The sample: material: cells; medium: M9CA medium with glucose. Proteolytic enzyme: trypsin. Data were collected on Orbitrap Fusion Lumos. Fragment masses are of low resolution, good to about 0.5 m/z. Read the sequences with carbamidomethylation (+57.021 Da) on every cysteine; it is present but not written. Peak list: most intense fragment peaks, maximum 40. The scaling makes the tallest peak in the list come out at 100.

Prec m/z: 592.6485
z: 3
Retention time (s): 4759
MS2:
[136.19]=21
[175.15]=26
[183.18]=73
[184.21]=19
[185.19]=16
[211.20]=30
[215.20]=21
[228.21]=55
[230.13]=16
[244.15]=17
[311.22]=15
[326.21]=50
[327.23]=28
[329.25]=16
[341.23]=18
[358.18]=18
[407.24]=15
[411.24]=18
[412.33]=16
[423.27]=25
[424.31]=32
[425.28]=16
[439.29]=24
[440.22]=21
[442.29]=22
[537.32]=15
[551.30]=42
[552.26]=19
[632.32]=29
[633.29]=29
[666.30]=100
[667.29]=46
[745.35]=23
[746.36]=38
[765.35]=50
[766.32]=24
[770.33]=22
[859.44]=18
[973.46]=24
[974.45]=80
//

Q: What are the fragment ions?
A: y1 at 175.15; b2-NH3 at 211.20; b2 at 228.21; b3 at 341.23; y3 at 423.27; b4-H2O at 424.31; b4 at 442.29; b5-H2O at 537.32; y4 at 551.30; y4 M+1 at 552.26; y5 at 666.30; y5 M+1 at 667.29; y6 at 765.35; y6 M+1 at 766.32

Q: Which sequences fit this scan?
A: LNLTLVNDQVDQTFR
Reliability: 99%